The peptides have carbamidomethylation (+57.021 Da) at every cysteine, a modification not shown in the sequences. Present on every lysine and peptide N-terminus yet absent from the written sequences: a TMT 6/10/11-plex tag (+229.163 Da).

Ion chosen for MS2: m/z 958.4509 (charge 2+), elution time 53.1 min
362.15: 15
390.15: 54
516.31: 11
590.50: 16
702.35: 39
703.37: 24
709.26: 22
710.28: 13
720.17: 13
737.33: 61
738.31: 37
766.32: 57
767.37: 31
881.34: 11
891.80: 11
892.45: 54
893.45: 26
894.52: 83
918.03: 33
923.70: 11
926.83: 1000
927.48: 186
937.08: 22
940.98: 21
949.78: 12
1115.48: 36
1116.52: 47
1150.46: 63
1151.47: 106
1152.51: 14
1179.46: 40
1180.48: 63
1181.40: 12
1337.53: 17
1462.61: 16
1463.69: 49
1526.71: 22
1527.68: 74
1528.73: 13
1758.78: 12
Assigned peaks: 1150.46 (b9), 737.33 (b4), 766.32 (y5), 390.15 (b1), 738.31 (b4 M+1), 767.37 (y5 M+1), 1526.71 (y13), 362.15 (a1), 881.34 (y6)
Leading candidate: CPSYPGSGDGEM(ox)GK 0.90
Calculated monoisotopic mass: 1914.8857 Da
Mass error: +0.8 ppm
From protein: GDP-mannose 4,6 dehydratase (Gmds, Q8K0C9)
Residues whose order the peaks leave open: P2-Y4, P5-G8, G10-K14

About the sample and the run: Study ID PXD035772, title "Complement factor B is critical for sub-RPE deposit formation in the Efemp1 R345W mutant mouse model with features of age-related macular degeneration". Sampled organism(s): Mus musculus. Enzymatic digestion was performed using trypsin. The peptide ions were fragmented by CID; the mass spectrometer was Orbitrap Fusion Lumos. Fragment tolerance: 0.5 m/z.